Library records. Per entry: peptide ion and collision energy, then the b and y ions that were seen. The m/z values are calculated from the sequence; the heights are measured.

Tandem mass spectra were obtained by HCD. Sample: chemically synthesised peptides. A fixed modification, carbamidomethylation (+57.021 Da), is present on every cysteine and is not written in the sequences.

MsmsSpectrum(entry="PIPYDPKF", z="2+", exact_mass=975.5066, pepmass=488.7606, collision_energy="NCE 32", msms=[(166.086, 6, "y1"), (211.144, 22, "b2"), (294.181, 16, "y2"), (308.197, 1, "b3"), (383.692, 6, "y6^2"), (391.234, 100, "y3"), (506.261, 9, "y4"), (586.287, 3, "b5"), (669.324, 4, "y5"), (766.377, 50, "y6"), (879.461, 2, "y7")])

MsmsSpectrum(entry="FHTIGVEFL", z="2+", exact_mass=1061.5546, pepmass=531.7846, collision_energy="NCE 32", msms=[(132.102, 71, "y1"), (279.170, 76, "y2"), (285.135, 51, "b2"), (328.182, 2, "b6^2"), (386.182, 39, "b3"), (392.703, 1, "b7^2"), (408.213, 1, "y3"), (499.266, 9, "b4"), (556.288, 33, "b5"), (655.356, 55, "b6"), (784.399, 100, "b7"), (931.467, 18, "b8")])

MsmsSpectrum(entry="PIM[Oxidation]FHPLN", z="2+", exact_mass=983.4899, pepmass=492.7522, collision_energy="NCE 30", msms=[(133.061, 15, "y1"), (211.144, 88, "b2"), (246.145, 14, "y2"), (321.657, 21, "b5^2"), (343.198, 89, "y3"), (358.180, 30, "b3"), (370.183, 31, "b6^2"), (426.725, 30, "b7^2"), (444.226, 5, "y7^2"), (480.257, 10, "y4"), (505.248, 15, "b4"), (627.325, 12, "y5"), (642.307, 100, "b5"), (774.360, 59, "y6"), (852.444, 9, "b7"), (887.444, 29, "y7")])

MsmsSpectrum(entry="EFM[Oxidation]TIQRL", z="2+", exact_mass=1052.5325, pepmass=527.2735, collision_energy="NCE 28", msms=[(132.102, 32, "y1"), (277.118, 9, "b2"), (288.203, 32, "y2"), (389.218, 12, "y6^2"), (416.262, 96, "y3"), (424.154, 7, "b3"), (462.752, 7, "y7^2"), (529.346, 47, "y4"), (630.393, 100, "y5"), (777.429, 47, "y6")])